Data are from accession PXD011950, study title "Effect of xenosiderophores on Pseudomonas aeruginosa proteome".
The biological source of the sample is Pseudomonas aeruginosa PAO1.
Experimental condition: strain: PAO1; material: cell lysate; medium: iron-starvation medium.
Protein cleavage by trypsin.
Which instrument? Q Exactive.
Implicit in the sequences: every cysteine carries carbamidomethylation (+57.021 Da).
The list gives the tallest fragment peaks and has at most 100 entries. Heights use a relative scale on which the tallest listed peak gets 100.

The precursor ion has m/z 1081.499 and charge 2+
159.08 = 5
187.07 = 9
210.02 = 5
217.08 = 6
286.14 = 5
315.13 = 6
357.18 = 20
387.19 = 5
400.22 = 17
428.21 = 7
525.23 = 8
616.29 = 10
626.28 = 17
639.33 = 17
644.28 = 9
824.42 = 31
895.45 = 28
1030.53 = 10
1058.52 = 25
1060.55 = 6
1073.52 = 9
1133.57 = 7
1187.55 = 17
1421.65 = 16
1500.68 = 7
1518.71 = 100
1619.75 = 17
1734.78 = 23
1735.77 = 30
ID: GEAGLDTPSFEYAGQSYELK
Match probability: 0.99
Molecular formula: C96H140N22O35
Bonds covered: 11 of 19
Source protein: Chemotaxis protein CheA (chpA, Q9I696)
Residues the ladder does not order: G1-E2, A3-G4, S9-F10, G14-Q15, S16-K20
Identified fragments:
1518.71,y13
824.42,y7
1735.77,y15 iso1
895.45,y8
1058.52,y9
1734.78,y15
357.18,int AGLD
626.28,b7-H2O
1619.75,y14
639.33,y5
400.22,a5
1187.55,y10
1421.65,y12
616.29,a7
187.07,b2
644.28,b7
525.23,b6-H2O
1500.68,y13-H2O
428.21,b5
315.13,b4
217.08,int DT
387.19,int GLDT
159.08,a2
286.14,int GLD